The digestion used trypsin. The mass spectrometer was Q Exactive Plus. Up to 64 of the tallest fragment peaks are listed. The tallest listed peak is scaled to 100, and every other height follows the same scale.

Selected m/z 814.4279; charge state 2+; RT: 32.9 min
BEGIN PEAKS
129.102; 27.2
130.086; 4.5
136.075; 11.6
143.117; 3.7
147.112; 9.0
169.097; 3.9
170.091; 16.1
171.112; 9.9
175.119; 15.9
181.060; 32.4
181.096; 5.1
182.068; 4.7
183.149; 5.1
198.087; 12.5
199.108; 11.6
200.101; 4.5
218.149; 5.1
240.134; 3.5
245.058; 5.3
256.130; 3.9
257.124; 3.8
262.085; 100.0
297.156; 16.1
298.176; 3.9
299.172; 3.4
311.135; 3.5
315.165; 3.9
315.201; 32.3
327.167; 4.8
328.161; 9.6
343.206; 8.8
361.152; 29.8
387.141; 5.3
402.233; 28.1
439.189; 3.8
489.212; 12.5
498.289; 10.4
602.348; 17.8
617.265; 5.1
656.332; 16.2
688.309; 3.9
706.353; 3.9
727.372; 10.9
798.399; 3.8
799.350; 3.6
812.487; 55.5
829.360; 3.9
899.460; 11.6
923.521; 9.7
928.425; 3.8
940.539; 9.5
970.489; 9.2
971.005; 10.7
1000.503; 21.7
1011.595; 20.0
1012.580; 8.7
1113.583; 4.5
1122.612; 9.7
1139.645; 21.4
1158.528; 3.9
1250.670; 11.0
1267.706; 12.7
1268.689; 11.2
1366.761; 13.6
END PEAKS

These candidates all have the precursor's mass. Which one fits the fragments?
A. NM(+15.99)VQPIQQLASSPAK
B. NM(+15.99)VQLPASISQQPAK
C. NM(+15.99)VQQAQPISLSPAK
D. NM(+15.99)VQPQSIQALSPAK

(C)
b and y ions matched: 10 for A, 10 for B, 16 for C and 10 for D.

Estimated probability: 0.99
Explained peaks:
* 129.10 = y(1)-H2O
* 130.09 = y(1)-NH3
* 147.11 = y(1)
* 169.10 = internal PA
* 198.09 = b(2)-CH4SO
* 200.10 = internal QA
* 218.15 = y(2)
* 245.06 = b(2)-NH3
* 256.13 = internal SPA
* 257.12 = internal QQ
* 262.09 = b(2)
* 297.16 = b(3)-CH4SO
* 298.18 = y(3)-NH3
* 315.20 = y(3)
* 328.16 = internal QQA
* 361.15 = b(3)
* 402.23 = y(4)
* 489.21 = b(4)
* 498.29 = y(5)-NH3
* 602.35 = y(6)
* 617.27 = b(5)
* 688.31 = b(6)
* 799.35 = b(7)-NH3
* 812.49 = y(8)
* 923.52 = y(9)-NH3
* 940.54 = y(9)
* 1011.60 = y(10)
* 1122.61 = y(11)-NH3
* 1139.65 = y(11)
* 1250.67 = y(12)-NH3
* 1267.71 = y(12)
* 1366.76 = y(13)